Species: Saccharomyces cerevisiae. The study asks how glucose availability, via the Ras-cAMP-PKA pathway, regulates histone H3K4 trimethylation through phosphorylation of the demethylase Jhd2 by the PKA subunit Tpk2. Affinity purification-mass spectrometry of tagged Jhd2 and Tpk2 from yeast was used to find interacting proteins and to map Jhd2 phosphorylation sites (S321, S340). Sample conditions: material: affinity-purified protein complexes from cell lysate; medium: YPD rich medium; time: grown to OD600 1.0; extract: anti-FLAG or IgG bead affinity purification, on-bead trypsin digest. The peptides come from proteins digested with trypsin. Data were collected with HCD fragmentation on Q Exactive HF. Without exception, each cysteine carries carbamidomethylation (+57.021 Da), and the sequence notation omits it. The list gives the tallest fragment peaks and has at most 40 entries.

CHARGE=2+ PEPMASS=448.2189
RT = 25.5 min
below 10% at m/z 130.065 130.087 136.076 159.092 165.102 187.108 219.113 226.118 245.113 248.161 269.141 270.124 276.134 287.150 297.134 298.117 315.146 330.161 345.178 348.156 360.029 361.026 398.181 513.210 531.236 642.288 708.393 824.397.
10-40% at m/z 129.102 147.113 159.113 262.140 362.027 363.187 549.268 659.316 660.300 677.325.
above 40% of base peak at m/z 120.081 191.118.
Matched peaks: 120.08 is immonium F | 129.10 is y1-H2O | 130.09 is y1-NH3 | 147.11 is y1 | 159.09 is immonium W | 191.12 is a2 | 219.11 is b2 | 245.11 is y2-NH3 | 262.14 is y2 | 276.13 is int. FQ | 287.15 is int. QW-CO | 315.15 is int. QW | 330.16 is y5-H2O^2 | 345.18 is y3-H2O | 363.19 is y3 | 549.27 is y4 | 659.32 is y5-H2O | 660.30 is y5-NH3 | 677.33 is y5 | 824.40 is y6
Ranked matches:
- AFQWTDK: very strong
PTMs: none; Formula: C42H58N10O12; Theoretical neutral mass: 894.4236 Da; Intensity explained: 78%; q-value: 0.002; Protein: Peroxiredoxin TSA1 (TSA1, P34760); Location: 158-164; Species: Saccharomyces cerevisiae; Observed mass: 894.423 Da; Order taken from the database: none